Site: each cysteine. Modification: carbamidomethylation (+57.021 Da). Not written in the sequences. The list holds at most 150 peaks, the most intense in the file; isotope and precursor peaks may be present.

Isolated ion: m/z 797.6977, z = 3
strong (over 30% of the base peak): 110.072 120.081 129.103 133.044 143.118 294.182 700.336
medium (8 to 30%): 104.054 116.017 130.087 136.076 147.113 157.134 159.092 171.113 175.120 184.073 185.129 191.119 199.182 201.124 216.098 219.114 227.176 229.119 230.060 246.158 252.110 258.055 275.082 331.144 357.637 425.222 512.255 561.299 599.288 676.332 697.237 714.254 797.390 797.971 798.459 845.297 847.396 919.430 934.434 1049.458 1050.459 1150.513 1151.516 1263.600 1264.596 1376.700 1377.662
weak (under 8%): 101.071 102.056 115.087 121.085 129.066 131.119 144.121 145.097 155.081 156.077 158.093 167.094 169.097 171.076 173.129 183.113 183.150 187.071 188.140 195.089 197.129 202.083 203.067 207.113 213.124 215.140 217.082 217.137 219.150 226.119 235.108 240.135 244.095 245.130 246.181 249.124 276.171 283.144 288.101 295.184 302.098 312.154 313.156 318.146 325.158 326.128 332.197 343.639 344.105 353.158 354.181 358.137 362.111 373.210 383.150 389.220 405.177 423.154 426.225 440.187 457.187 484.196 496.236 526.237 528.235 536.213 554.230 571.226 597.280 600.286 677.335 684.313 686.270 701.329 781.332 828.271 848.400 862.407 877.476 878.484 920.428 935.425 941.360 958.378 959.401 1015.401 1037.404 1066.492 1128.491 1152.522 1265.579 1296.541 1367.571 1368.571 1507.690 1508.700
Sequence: GLCNSTGGHMILTDSFTSSMFK
Estimated confidence: confident
PTMs: only the fixed ones; Elemental formula: C101H159N27O34S3; Calculated mass: 2390.0705 Da; Precursor error: +0.3 ppm; Explained intensity: 59%; From protein: Protein transport protein sec23 (sec23-1, Q9C284); Species: Neurospora crassa
Assigned peaks: a2 143.118; immonium C(cam) 133.044; immonium F 120.081; y6 700.336; immonium H 110.072; y1-H2O 129.103; y2 294.182; b2 171.113; internal IL-CO 199.182; y10 1150.513; y1 147.113; y11 1263.600; y5 599.288; y8 934.434; internal CN 275.082; internal NS-H2O 184.073; immonium M 104.054; internal IL 227.176; y9 1049.458; y1-NH3 130.087; b3 331.144; y4 512.255; y11 13C 1264.596; y3 425.222; y10 13C 1151.516; internal GGH 252.110; y9 13C 1050.459; y7 847.396; internal TGG 216.098; internal SF-CO 207.113; internal GGHM 383.150; b11 1128.491; y2-H2O 276.171; internal NS 202.083; a2 13C 144.121; internal LT 215.140; y5 13C 600.286; b10 1015.401; internal MI 245.130; internal LT-H2O 197.129; internal TD 217.082; internal CNS 362.111; internal SF 235.108; internal TGGH 353.158; y2 13C 295.184; internal MI-CO 217.137; internal FT 249.124; internal GH 195.089; internal GH-CO 167.094; internal CNS-H2O 344.105; immonium F 13C 121.085; internal DS 203.067; internal GHM 326.128; y3 13C 426.225; y10 13C2 1152.522; y7 13C 848.400

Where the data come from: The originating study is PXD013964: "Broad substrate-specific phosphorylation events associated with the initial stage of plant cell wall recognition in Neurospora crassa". In terms of species, the sample is from Neurospora crassa. Conditions of this sample: strain: FGSC 2489; genotype: wild type; medium: Vogel's salts, pre-grown on 2% sucrose; treatment: cellobiose; dose: 0.5%; time: 2 minute. The proteins underwent trypsin digestion. For these measurements the instrument was Q Exactive.